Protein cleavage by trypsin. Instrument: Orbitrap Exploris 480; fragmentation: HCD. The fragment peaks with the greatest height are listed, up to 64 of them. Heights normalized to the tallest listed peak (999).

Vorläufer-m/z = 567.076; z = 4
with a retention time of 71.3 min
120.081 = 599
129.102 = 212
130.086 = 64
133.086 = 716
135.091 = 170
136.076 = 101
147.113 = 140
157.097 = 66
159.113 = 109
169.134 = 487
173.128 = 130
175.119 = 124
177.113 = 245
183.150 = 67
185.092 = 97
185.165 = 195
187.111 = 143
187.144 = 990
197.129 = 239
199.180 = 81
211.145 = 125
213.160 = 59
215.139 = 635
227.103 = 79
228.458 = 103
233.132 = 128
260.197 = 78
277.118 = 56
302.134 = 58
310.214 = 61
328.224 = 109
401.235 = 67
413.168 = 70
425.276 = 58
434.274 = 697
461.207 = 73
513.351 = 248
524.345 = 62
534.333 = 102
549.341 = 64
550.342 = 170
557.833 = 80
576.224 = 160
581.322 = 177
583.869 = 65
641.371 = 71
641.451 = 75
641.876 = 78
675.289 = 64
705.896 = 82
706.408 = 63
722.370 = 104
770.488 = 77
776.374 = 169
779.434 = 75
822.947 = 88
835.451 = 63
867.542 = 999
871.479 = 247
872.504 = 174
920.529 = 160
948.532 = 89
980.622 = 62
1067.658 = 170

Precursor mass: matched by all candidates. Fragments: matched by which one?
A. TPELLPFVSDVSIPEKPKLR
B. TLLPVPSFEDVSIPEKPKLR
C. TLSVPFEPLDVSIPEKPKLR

Choose B, TLLPVPSFEDVSIPEKPKLR.

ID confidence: very strong
Labelled peaks: y1+ 175.119 | y4+ 513.351 | y5+ 641.451 | y6+ 770.488 | y7+ 867.542 | y7++ 434.274 | y8+ 980.622 | y9+ 1067.658 | y9++ 534.333 | y10++ 583.869 | y12++ 705.896 | y13++ 779.434 | y14++ 822.947 | y15++ 871.479 | y15+++ 581.322 | b2+ 215.139 | b3+ 328.224 | b4+ 425.276 | b5+ 524.345 | b2-H2O+ 197.129 | b3-H2O+ 310.214 | a2+ 187.144 | int(PS-CO) 157.097 | int(LP-CO) 183.150 | int(PS) 185.092 | int(LP) 211.145 | int(PE) 227.103 | int(FE) 277.118 | int(DVS) 302.134 | int(PSFE) 461.207 | F immonium 120.081